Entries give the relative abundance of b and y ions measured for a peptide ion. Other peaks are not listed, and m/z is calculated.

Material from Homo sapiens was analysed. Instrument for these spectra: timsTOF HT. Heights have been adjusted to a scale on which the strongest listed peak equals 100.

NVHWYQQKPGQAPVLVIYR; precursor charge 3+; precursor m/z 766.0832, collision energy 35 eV
```text
351.178;30 b3
430.274;94 y7(2+)
537.257;38 b4
542.770;31 b8(2+)
591.296;42 b9(2+)
606.859;100 y11(2+)
619.807;80 b10(2+)
663.419;45 y5
670.906;50 y12(2+)
700.320;24 b5
734.935;34 y13(2+)
762.487;25 y6
798.965;44 y14(2+)
817.415;35 b14(2+)
828.379;29 b6
859.540;37 y7
880.496;56 y15(2+)
956.437;17 b7
973.536;18 y16(2+)
1042.065;26 y17(2+)
1084.532;41 b8
1115.657;15 y10
1212.710;24 y11
1596.922;28 y14
```

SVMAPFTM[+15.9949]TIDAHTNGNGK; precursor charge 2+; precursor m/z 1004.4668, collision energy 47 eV
```text
318.148;100 b3
318.177;38 y3
375.199;54 y4
389.185;41 b4
486.238;31 b5
489.242;36 y5
590.289;47 y6
727.348;27 y7
734.354;45 b7
798.385;31 y8
881.390;35 b8
913.412;48 y9
1026.496;25 y10
1210.548;33 b11
1274.579;24 y12
1375.627;48 y13
1619.748;79 y15
```

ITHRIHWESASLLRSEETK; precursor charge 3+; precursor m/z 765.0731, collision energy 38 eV
```text
248.160;46 y2
472.764;56 b7(2+)
508.299;34 b4
537.286;76 b8(2+)
567.312;65 y10(2+)
580.802;71 b9(2+)
593.278;33 y5
621.383;33 b5
659.836;67 b11(2+)
716.378;58 b12(2+)
749.379;43 y6
758.442;72 b6
768.389;51 y13(2+)
836.918;100 y14(2+)
850.971;44 b14(2+)
862.463;41 y7
959.008;43 b16(2+)
975.547;38 y8
1023.529;68 b17(2+)
1040.040;38 y17(2+)
1062.579;39 y9
1073.564;39 b8
1074.053;62 b18(2+)
1090.564;80 y18(2+)
1220.648;30 y11
```

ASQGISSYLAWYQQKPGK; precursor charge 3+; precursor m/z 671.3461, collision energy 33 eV
```text
301.187;49 y3
344.156;100 b4
517.775;85 y8(2+)
685.399;46 y6
778.399;84 y13(2+)
834.941;44 y14(2+)
848.462;65 y7
863.452;56 y15(2+)
1034.542;42 y8
1105.579;47 y9
```

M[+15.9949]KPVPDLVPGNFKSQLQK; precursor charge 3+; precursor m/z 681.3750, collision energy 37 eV
```text
276.138;43 b2
399.215;52 b7(2+)
573.817;71 y10(2+)
684.339;38 b6
785.933;100 y14(2+)
797.423;41 b7
883.994;50 y16(2+)
1146.627;31 y10
```

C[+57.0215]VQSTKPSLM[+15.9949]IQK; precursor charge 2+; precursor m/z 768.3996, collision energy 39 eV
```text
260.106;71 b2
275.171;86 y2
388.165;90 b3
388.255;30 y3
475.197;51 b4
535.291;27 y4
801.392;50 b7
832.460;100 y7
960.555;28 y8
1001.508;37 b9
1061.602;48 y9
1148.544;40 b10
1148.634;51 y10
1261.628;42 b11
1276.693;27 y11
1389.687;24 b12
```

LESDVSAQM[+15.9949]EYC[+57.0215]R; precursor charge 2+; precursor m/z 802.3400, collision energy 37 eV
```text
243.134;44 b2
330.166;20 b3
335.150;29 y2
445.193;73 b4
498.213;26 y3
544.261;75 b5
627.255;51 y4
631.293;35 b6
702.330;20 b7
774.291;100 y5
830.389;20 b8
902.349;45 y6
973.387;39 y7
977.424;11 b9
1060.419;84 y8
1106.467;11 b10
1159.487;9 y9
1269.530;10 b11
1274.514;11 y10
1361.546;13 y11
1429.561;8 b12
```

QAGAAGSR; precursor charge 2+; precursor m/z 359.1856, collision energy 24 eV
```text
319.172;70 y3
390.210;100 y4
461.247;37 y5
518.268;70 y6
589.305;94 y7
```

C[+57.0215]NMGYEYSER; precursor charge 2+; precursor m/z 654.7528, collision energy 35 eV
```text
275.081;68 b2
406.121;78 b3
554.257;40 y4
683.299;100 y5
846.363;32 y6
903.384;94 y7
1148.468;30 y9
```

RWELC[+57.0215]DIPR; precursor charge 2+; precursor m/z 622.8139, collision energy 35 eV
```text
272.172;100 y2
385.256;86 y3
472.230;50 b3
500.283;65 y4
585.314;39 b4
660.313;49 y5
745.345;59 b5
773.397;48 y6
860.372;100 b6
902.440;50 y7
973.456;42 b7
1070.509;40 b8
1088.519;51 y8
```